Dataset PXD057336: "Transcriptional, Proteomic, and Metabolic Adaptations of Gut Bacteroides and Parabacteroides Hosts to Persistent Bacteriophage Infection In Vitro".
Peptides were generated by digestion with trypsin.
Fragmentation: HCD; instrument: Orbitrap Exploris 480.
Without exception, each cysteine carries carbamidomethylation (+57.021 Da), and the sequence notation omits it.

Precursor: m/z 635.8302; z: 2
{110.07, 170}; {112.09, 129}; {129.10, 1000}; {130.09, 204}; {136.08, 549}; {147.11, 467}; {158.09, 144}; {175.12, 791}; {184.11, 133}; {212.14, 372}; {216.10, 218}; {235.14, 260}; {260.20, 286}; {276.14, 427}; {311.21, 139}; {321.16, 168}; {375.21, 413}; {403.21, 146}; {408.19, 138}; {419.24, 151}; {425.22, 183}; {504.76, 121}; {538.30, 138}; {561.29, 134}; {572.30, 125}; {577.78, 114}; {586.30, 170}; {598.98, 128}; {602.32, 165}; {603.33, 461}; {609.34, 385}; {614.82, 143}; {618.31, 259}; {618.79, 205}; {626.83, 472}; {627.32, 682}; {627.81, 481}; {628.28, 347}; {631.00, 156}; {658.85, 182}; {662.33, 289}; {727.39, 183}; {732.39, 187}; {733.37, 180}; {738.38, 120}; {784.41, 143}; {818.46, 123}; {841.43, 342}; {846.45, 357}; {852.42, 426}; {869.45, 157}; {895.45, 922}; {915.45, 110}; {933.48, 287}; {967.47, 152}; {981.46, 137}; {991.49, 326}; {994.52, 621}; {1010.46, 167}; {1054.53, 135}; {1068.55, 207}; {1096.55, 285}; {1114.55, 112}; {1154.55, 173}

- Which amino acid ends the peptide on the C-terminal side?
  Arginine [R].

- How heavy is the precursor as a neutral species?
  The neutral mass is 1269.646 Da, from (m/z − 1.00728) × 2.

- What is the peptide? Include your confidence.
  VYRNEAISYR, 99%

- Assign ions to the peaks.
  175.12 = y1, 627.32 = precursor-NH3(2+), 136.08 = imm Y, 626.83 = precursor-H2O(2+), 852.42 = y7, 609.34 = y5, 846.45 = b7, 991.49 = y8-NH3, 662.33 = b5, 933.48 = b8, 1096.55 = b9, 235.14 = a2, 1068.55 = a9, 425.22 = y3, 733.37 = b6, 1154.55 = y9-NH3, 586.30 = y9(2+), 321.16 = y2-NH3, 419.24 = b3, 158.09 = y1-NH3, 538.30 = y4, 408.19 = y3-NH3, 112.09 = imm R-NH3, 504.76 = y8(2+), 738.38 = y6, 577.78 = y9-NH3(2+)

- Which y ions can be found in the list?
  y1, y3, y4, y5, y6, y7, y8 and y9.

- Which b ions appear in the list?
  b3, b5, b6, b7, b8 and b9.